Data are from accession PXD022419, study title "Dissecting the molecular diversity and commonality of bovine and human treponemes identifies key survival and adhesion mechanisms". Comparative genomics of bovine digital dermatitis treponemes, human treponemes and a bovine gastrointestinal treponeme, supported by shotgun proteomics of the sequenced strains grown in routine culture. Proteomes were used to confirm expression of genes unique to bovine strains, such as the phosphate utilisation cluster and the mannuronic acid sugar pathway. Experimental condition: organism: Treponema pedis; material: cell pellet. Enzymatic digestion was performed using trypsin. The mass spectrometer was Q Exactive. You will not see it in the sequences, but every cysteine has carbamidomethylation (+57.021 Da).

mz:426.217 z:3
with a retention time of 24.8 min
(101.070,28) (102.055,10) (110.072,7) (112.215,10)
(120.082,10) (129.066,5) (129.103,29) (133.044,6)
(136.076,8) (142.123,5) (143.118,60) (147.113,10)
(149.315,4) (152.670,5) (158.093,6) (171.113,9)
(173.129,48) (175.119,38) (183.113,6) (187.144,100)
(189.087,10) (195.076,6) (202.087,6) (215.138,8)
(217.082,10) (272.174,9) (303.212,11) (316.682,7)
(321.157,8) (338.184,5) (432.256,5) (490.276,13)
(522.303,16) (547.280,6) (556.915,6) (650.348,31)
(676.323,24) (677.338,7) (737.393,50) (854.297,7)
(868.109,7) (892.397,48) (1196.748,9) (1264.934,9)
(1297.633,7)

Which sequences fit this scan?
TLGLSEEDEKR
Conf.: very strong, 99%

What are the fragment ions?
102.055 is imm. E, 158.093 is y1-NH3, 175.119 is y1, 187.144 is a2, 215.138 is b2, 303.212 is y2, 432.256 is y3, 547.280 is y4, 676.323 is y5, 892.397 is y7

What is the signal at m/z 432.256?
Ion: y3. m/z: 432.256. Corresponds to the last 3 residues (EKR), charge 1+.

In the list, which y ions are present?
y1, y2, y3, y4, y5 and y7.

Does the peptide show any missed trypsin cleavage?
The sequence shows 1: after K10.

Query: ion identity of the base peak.
m/z 187.144 is identified as a2, representing the first 2 residues (TL), charge 1+, minus CO.